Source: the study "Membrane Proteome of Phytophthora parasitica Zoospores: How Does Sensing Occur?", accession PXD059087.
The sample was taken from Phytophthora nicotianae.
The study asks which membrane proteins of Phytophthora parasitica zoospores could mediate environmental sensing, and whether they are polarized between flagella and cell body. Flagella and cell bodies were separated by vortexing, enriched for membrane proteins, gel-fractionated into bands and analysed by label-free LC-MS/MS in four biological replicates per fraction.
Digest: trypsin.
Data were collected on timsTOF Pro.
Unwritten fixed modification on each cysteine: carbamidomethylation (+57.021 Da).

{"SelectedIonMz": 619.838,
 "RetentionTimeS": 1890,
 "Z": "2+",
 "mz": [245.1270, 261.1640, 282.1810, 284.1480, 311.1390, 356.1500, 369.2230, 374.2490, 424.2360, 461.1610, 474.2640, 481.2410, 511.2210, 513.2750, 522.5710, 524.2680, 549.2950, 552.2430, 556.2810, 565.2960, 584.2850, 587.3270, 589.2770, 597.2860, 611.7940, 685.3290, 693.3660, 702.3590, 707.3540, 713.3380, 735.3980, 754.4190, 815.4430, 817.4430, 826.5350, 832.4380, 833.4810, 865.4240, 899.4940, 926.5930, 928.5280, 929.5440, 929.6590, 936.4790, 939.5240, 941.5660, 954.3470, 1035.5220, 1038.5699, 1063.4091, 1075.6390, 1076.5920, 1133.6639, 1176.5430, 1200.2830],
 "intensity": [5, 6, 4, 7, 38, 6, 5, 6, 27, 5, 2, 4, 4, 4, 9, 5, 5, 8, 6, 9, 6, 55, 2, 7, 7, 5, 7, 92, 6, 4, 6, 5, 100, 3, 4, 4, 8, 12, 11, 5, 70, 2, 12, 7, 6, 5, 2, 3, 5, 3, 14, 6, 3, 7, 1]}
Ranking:
* YFLLDGNQLR (confidence 90%)
Modifications: none | Cleavages seen: 4 of 9 | Precursor neutral mass: 1237.661 Da
What each peak is: 261.1640 = internal FL, 311.1390 = b2, 374.2490 = internal FLL, 587.3270 = y5, 685.3290 = y6-NH3, 702.3590 = y6, 815.4430 = y7, 928.5280 = y8